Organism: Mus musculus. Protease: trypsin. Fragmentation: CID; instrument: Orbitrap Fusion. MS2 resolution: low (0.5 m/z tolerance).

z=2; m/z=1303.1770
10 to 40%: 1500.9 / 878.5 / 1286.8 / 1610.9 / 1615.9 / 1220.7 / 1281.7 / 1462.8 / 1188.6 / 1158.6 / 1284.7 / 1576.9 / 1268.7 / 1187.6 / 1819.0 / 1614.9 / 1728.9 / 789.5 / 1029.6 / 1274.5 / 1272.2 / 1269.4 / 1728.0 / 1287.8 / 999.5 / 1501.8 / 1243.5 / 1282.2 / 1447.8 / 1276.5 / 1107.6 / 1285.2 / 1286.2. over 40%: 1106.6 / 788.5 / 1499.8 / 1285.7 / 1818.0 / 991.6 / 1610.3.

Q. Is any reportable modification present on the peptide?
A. Yes, an iTRAQ 8-plex tag on the N-terminus and an iTRAQ 8-plex tag on K17.

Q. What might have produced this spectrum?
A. [+304.2054]-ELTTEIDNNIEQISSYK[+304.2054] - 0.99

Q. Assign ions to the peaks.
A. 788.5 y4, 789.5 y4 13C, 878.5 b5, 991.6 b6, 1029.6 y6, 1106.6 b7, 1107.6 b7 13C, 1158.6 y7, 1220.7 b8, 1447.8 b10, 1499.8 y10, 1500.9 y10 13C, 1576.9 b11, 1614.9 y11, 1615.9 y11 13C, 1728.0 y12, 1728.9 y12 13C, 1818.0 b13, 1819.0 b13 13C

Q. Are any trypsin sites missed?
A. The peptide contains none.

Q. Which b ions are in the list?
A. b5, b6, b7, b8, b10, b11 and b13.